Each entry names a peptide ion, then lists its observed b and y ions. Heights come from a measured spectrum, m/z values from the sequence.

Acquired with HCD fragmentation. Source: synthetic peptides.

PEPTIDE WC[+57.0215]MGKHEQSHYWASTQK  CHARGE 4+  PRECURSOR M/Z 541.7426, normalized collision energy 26
147.113 20 y(1)
275.171 2 y(2)
347.117 18 b(2)
360.687 3 y(6)++
376.219 3 y(3)
427.847 7 b(10)+++
442.219 19 y(7)++
463.251 19 y(4)
482.201 7 b(11)+++
501.232 13 y(12)+++
510.749 2 y(8)++
529.221 11 b(8)++
534.288 54 y(5)
544.227 10 b(12)+++
562.938 20 y(14)+++
567.906 7 b(13)+++
606.618 75 y(15)+++
618.294 6 y(10)++
659.961 100 y(16)+++
673.286 29 b(16)+++
682.815 9 y(11)++
720.367 38 y(6)
722.798 16 b(11)++
751.345 15 y(12)++
851.356 3 b(13)++
883.431 9 y(7)

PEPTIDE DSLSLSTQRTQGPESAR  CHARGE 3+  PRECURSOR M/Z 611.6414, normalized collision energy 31
175.119 5 y(1)
203.066 6 b(2)
316.150 4 b(3)
333.188 1 y(3)
403.182 5 b(4)
501.260 5 y(9)++
559.283 1 y(5)
565.289 6 y(10)++
603.298 1 b(6)
615.813 18 y(11)++
616.305 12 y(6)
659.329 75 y(12)++
715.871 44 y(13)++
744.363 1 y(7)
759.387 100 y(14)++
815.929 17 y(15)++

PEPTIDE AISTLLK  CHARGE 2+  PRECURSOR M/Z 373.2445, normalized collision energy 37
147.113 84 y(1)
185.128 26 b(2)
260.197 100 y(2)
373.281 24 y(3)
474.329 10 y(4)
561.361 56 y(5)
674.445 2 y(6)

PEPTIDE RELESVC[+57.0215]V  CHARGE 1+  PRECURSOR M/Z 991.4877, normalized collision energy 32
278.117 71 y(2)
528.278 100 b(4)
615.310 47 b(5)
714.378 59 b(6)
874.409 45 b(7)

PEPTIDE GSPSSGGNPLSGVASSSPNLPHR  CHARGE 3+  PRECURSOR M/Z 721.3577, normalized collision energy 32
145.061 9 b(2)
175.119 17 y(1)
205.119 4 y(3)++
242.114 2 b(3)
261.661 1 y(4)++
312.178 4 y(2)
329.146 6 b(4)
367.209 29 y(6)++
409.231 80 y(3)
410.725 10 y(7)++
416.178 4 b(5)
473.199 3 b(6)
497.757 6 y(9)++
522.315 9 y(4)
533.275 8 y(10)++
582.810 1 y(11)++
611.320 2 y(12)++
636.358 9 y(5)
644.263 6 b(8)
654.836 4 y(13)++
733.410 100 y(6)
741.316 1 b(9)
759.905 17 y(15)++
816.926 1 y(16)++
820.442 40 y(7)
845.437 1 y(17)++
854.400 24 b(10)
873.948 2 y(18)++
907.474 41 y(8)
917.464 5 y(19)++
941.432 2 b(11)
960.980 4 y(20)++
994.506 63 y(9)
998.454 5 b(12)
1009.506 3 y(21)++
1065.544 69 y(10)
1097.522 1 b(13)
1164.612 6 y(11)
1168.559 1 b(14)
1221.633 18 y(12)
1308.666 25 y(13)
1421.750 2 y(14)
1518.802 4 y(15)